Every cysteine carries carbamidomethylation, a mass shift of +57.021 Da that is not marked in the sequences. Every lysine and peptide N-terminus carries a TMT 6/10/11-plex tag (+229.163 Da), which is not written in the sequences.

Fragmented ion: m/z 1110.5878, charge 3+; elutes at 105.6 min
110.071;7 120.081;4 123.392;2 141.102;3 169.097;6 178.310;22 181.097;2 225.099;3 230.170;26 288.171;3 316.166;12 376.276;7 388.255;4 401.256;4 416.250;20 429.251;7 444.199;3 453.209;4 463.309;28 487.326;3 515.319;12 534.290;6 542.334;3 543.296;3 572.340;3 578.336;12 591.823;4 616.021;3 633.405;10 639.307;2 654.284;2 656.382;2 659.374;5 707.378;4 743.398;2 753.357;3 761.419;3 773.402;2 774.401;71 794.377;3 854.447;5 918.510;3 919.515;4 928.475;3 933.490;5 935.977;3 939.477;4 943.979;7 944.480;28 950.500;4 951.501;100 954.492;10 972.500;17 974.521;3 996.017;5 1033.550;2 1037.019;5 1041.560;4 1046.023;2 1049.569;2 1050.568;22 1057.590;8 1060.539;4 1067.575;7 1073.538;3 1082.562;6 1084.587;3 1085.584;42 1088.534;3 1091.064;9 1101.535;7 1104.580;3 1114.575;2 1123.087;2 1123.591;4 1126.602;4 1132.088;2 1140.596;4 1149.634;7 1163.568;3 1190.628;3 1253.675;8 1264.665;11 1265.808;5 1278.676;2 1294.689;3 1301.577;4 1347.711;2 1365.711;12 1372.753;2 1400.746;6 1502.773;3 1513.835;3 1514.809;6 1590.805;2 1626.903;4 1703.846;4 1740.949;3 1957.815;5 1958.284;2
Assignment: WVGSDPTLPAFLLNSHTDVVPFEDSK, probability 99%
Mods: only the fixed ones; Monoisotopic mass: 3328.7385 Da; Precursor error: +0.9 ppm; Share of listed intensity explained: 72%; Bond coverage: 23 of 25; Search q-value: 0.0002; Observed mass: 3328.742 Da; Order not shown by the fragments: P6-T7, P9-A10
Peak annotations:
y1	376.276
y2	463.309
y3	578.336
y4	707.378
y5	854.447
y6	951.501
y7	1050.568
y8	1149.634
y9	1264.665
y10	1365.711
y11	1502.773
y13	1703.846
y18++	1123.087
y21++	1278.676
b1	416.250
b2	515.319
b3	572.340
b4	659.374
b5	774.401
b7	972.500
b8	1085.584
b10	1253.675
b11	1400.746
b12	1513.835
b13	1626.903
b14	1740.949
b17++	1033.550
b18++	1091.064
b19++	1140.596
y6-H2O	933.490
y10-H2O	1347.711
y18-NH3++	1114.575
b7-H2O	954.492
b8-H2O	1067.575
b16-NH3++	974.521
b19-NH3++	1132.088
a1	388.255
a2	487.326
a8	1057.590
a11	1372.753
precursor-H2O+++	1104.580
int PA-CO	141.102
int PA	169.097
int SH	225.099
int PAF	316.166
int LPAF	429.251
int HTDV	453.209
int PAFLL	542.334
int PAFLLN	656.382
imm. H	110.071
imm. F	120.081
whole tag	230.170
y18++ iso1	1123.591

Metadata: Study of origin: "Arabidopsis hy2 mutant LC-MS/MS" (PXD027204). Species sampled: Arabidopsis thaliana. The study asks how the phytochromobilin synthase gene HY2 takes part in the salt stress response of Arabidopsis. Seedlings of wild type (Col-4) and the hy2 mutant were treated with 200 mM NaCl or water (mock) for 5 h. Proteins were compared by TMT6-labelled quantitative proteomics with peptide pre-fractionation. Experimental condition: strain: Col-4; material: seedlings; genotype: wild type; medium: half-strength Murashige and Skoog, 1% sucrose, agar; fraction: 5. Peptides were produced with trypsin as the protease. Tandem mass spectra were obtained on Orbitrap Fusion Lumos by means of HCD fragmentation.